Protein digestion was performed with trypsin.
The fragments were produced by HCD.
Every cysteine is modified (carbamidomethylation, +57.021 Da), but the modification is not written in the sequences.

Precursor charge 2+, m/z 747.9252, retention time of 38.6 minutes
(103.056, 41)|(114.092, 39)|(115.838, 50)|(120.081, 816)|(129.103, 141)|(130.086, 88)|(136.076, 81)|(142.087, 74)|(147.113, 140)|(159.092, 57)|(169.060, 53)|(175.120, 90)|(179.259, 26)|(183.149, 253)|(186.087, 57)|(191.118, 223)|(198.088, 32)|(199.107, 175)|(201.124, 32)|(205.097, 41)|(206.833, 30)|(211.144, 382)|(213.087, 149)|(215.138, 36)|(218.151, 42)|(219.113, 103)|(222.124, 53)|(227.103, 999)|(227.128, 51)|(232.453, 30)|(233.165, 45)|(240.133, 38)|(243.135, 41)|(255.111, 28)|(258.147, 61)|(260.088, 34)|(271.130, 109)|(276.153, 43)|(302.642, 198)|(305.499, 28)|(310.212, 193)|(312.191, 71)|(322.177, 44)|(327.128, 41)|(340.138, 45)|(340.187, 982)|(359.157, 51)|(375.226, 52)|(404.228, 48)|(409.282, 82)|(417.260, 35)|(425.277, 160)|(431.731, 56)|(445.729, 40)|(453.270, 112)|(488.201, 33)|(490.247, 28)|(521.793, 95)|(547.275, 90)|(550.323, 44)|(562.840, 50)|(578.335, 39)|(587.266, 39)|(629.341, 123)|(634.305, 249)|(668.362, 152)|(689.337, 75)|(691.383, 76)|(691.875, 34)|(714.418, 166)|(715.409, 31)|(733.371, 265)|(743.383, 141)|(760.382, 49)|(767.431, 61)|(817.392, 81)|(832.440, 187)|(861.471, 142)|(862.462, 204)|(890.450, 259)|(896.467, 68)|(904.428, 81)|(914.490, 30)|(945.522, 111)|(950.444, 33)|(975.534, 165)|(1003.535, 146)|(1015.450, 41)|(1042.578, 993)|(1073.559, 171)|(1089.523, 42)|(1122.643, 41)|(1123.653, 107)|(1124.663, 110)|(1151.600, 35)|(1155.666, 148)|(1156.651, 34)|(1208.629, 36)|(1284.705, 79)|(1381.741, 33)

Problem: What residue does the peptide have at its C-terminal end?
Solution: K = lysine.

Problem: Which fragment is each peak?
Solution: 147.113 [y1+]; 276.153 [y2+]; 375.226 [y3+]; 490.247 [y4+]; 547.275 [y5+]; 634.305 [y6+]; 733.371 [y7+]; 832.440 [y8+]; 945.522 [y9+]; 1042.578 [y10+]; 521.793 [y10++]; 1155.666 [y11+]; 578.335 [y11++]; 1284.705 [y12+]; 691.383 [y13++]; 211.144 [b2+]; 340.187 [b3+]; 453.270 [b4+]; 550.323 [b5+]; 129.103 [y1-H2O+]; 130.086 [y1-NH3+]; 258.147 [y2-H2O+]; 322.177 [b3-H2O+]; 183.149 [a2+]; 312.191 [a3+]; 425.277 [a4+]; 260.088 [internal SGD]; 310.212 [internal PLV]; 359.157 [internal VSGD]; 409.282 [internal PLVV]

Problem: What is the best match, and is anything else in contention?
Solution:
* IPELPLVVSGDVEK (prob. 99%)
Another precursor seems to contribute: LFRPDNFIFGQSGAGNNWAK [z=3] - 218.151 [y2+]; 404.228 [y3+]; 417.260 [b3+]; 629.341 [b5+]; 689.337 [y6+]; 743.383 [b6+]; 817.392 [y8+]; 890.450 [b7+]; 904.428 [y9+]; 1003.535 [b8+]